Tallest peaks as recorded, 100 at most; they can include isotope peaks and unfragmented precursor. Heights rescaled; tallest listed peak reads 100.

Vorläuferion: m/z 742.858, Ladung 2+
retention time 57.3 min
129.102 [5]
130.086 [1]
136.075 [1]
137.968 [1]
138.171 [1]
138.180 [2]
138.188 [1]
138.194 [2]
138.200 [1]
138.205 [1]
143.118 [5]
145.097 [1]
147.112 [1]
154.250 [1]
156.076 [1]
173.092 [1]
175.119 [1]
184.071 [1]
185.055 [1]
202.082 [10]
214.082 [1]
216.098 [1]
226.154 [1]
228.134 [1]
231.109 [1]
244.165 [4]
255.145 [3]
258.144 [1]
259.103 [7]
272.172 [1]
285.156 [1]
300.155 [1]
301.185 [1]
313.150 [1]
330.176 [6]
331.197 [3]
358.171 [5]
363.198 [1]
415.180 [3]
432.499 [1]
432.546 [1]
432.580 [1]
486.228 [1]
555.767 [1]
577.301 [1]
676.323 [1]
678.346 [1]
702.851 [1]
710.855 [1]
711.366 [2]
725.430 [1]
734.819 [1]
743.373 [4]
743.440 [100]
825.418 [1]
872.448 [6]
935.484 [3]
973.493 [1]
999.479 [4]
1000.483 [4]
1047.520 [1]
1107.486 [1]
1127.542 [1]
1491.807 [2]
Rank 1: [Carbamidomethyl]-SGGVQSSFTM[Oxidation]VSPK [leaning, 75%]
Neutral mass: 1483.701 Da
Fragment assignments: 147.112 [y1 +K], 244.165 [y2 +P], 331.197 [y3 +S], 577.301 [y5 +M[Oxidation]V], 678.346 [y6 +T], 825.418 [y7 +F], 999.479 [y9 +SS], 1127.542 [y10 +Q], 202.082 [b2 +[Carbamidomethyl]-SG], 259.103 [b3 +G], 358.171 [b4 +V], 486.228 [b5 +Q], 129.102 [y1-H2O], 130.086 [y1-NH3], 226.154 [y2-H2O], 935.484 [y9-CH4SO], 184.071 [b2-H2O], 231.109 [a3], 330.176 [a4], 710.855 [prec-CH4SO(2+)], 285.156 [internal GVQ], 1000.483 [y9 isotope]

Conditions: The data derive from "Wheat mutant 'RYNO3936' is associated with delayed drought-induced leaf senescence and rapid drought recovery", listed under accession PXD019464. organism=Triticum aestivum. The sample: material: leaf. The digesting enzyme was trypsin. Tandem mass spectra were obtained on Orbitrap Fusion.